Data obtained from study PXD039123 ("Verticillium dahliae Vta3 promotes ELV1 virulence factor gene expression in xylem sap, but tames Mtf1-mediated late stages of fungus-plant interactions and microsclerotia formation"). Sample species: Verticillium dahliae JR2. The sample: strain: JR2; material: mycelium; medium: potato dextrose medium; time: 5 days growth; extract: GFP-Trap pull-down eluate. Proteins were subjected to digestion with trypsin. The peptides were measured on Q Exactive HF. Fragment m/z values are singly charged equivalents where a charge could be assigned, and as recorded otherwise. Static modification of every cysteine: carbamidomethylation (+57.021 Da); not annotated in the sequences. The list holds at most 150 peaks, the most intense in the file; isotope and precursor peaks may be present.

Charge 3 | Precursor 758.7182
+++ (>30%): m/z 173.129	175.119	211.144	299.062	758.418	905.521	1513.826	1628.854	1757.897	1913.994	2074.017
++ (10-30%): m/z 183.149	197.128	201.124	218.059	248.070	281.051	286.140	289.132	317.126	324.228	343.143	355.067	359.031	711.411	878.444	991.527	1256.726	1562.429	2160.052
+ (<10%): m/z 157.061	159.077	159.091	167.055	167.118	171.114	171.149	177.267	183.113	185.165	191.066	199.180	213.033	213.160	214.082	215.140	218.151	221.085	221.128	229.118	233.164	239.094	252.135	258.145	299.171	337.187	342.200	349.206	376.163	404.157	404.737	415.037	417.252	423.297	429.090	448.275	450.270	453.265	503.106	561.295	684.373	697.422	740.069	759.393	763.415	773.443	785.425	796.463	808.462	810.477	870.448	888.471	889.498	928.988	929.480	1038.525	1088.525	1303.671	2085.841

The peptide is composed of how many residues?
It has 21 residues.

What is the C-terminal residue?
Arginine (R).

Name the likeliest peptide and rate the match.
ISCGVEDAADLVRDVISALDR (99%)

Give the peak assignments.
y1	175.12
y5	561.30
y7	773.44
y8	888.47
y11	1256.73
y14	1513.83
y15	1628.85
y16	1757.90
y17^2+	928.99
y18	1913.99
y19	2074.02
b2	201.12
y16-18^2+	870.45
b2-18	183.11
b3-18	343.14
a2	173.13
internal-GVE	286.14
internal-CGV	317.13
internal-SCGV	404.16

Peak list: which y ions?
y1, y5, y7, y8, y11, y14, y15, y16, y17, y18 and y19.